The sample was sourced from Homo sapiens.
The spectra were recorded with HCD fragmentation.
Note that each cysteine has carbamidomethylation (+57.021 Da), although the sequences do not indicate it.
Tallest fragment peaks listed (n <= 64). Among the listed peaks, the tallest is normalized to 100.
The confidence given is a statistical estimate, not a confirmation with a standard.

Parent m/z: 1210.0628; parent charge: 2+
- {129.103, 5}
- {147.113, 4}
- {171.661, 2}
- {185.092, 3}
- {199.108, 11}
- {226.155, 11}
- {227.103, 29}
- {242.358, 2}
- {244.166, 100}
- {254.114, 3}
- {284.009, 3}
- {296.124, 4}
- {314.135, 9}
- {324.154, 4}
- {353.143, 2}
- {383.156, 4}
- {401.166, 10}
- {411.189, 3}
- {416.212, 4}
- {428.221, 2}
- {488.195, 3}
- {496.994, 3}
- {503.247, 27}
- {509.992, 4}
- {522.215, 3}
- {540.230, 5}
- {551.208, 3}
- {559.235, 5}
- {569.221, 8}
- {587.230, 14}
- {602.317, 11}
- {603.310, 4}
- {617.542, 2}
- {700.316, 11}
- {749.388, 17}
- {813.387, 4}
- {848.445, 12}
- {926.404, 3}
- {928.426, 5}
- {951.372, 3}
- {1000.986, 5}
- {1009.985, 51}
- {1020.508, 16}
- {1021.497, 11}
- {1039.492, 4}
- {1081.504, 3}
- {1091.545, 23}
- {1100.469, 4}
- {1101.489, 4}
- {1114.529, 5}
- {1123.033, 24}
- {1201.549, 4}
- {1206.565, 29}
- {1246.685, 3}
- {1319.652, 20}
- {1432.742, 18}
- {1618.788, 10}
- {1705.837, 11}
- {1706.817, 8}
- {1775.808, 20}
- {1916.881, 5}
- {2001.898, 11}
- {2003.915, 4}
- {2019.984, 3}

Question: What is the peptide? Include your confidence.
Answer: SSPEPSESGELLDAGDVFVSGDPK
Posterior probability: 0.99

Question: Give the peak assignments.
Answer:
y1-H2O	129.103
y1	147.113
int. SP	185.092
int. PE-CO	199.108
y2-H2O	226.155
int. PE	227.103
y2	244.166
b3-H2O	254.114
int. SPE-H2O	296.124
int. SPE	314.135
int. PEP	324.154
b4-H2O	383.156
b4	401.166
int. SPEP	411.189
y4	416.212
y5	503.247
int. PEPSE	540.230
int. PSESGE	587.230
y6	602.317
y7	749.388
y8	848.445
y20-H2O++	1000.986
y20++	1009.985
y10	1020.508
y11	1091.545
b11	1100.469
y22-NH3++	1114.529
y22++	1123.033
precursor-NH3++	1201.549
y12	1206.565
y13	1319.652
y14	1432.742
y16	1618.788
y17	1705.837
b19	1916.881
b20	2003.915

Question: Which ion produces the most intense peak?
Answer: m/z 244.166 is identified as y2, representing the last 2 residues (PK), charge 1+.